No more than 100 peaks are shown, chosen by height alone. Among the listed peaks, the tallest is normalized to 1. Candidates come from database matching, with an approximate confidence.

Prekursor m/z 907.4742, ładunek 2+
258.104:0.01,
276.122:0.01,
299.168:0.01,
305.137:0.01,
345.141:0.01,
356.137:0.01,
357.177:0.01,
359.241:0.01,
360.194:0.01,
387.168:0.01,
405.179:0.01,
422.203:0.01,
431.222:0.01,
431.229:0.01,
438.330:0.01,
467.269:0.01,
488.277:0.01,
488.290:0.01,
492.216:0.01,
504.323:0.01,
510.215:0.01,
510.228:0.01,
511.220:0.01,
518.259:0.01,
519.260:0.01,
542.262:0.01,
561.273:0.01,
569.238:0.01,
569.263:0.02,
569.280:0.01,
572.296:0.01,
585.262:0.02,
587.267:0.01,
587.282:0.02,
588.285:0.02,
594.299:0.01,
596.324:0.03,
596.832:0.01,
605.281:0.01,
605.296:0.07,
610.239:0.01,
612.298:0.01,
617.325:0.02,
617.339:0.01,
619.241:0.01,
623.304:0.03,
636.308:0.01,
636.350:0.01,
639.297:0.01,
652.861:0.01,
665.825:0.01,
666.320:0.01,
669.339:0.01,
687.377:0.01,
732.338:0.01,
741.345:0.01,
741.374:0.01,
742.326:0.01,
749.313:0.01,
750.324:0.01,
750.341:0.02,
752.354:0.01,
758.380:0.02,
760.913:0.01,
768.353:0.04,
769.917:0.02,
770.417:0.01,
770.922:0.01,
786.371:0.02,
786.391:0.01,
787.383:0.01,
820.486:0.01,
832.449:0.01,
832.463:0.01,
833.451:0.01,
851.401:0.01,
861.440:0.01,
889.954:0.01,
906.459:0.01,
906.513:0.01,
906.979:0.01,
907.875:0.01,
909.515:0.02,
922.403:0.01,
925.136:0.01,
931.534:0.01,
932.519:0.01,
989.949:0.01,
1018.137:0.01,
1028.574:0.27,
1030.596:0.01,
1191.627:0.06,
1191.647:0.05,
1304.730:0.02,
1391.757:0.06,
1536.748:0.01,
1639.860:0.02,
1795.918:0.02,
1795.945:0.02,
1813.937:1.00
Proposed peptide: SSTFSLYPVSKEEALR
Confidence: very high
Modified residues: none; Monoisotopic mass: 1812.9258 Da; Precursor mass error: +4.4 ppm; Protein match: Threonine--tRNA ligase (thrS, A0A3M7LC46); Location: 132-147
Fragment ions: 258.104 b3-18; 276.122 b3; 359.241 y3; 360.194 internal YPV; 405.179 b4-18; 488.277 y4; 492.216 b5-18; 510.215 b5; 596.324 y10(2+); 605.296 b6-18; 617.325 y5; 623.304 b6; 652.861 y11(2+); 687.377 y12-18(2+); 760.913 y13-18(2+); 768.353 b7-18; 769.917 y13(2+); 770.417 y13(2+)+i; 770.922 y13(2+)+2i; 786.371 b7; 832.449 y7; 833.451 y7+i; 931.534 y8; 1028.574 y9; 1191.627 y10; 1304.730 y11; 1391.757 y12; 1639.860 y14; 1813.937 precursor

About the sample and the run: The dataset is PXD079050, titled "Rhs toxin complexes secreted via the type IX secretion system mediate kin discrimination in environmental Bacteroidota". The sample is from Chryseobacterium nematophagum. Sample conditions: material: culture supernatant (secreted proteins); time: overnight culture; extract: TCA precipitation. Proteins were subjected to digestion with trypsin. The data come from timsTOF HT.